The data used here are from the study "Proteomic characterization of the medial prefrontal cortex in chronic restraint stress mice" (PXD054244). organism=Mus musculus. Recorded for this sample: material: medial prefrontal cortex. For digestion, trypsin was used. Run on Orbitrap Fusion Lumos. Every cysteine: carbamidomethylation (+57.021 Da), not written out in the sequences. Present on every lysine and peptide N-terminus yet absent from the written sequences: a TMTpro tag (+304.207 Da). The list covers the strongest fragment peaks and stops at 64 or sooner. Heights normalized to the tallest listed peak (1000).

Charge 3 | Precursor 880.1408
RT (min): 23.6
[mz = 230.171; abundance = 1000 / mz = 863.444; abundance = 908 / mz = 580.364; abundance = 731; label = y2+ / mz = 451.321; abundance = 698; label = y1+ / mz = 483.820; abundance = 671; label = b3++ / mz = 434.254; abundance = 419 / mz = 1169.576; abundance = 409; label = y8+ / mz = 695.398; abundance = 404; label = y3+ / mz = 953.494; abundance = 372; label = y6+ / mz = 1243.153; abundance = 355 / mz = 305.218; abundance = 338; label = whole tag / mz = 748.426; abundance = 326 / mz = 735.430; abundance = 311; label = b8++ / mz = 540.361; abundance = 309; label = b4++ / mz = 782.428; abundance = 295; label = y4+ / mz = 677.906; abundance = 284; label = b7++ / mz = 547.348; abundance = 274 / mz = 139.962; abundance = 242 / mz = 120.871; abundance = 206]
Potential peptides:
#1 KTQLSTSDSEGNSDEK | very high, 99%
Formula: C91[13C]21H187N23[15N]6O42; Mass error: +3.4 ppm; Share of listed intensity explained: 56%; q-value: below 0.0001; Protein: Lysosomal-trafficking regulator (Lyst, P97412); Residues: 160-175; Organism: Mus musculus; Precursor neutral mass: 2637.401 Da; Residues the ladder does not order: K1-Q3, S5-S7, S9-E10, G11-N12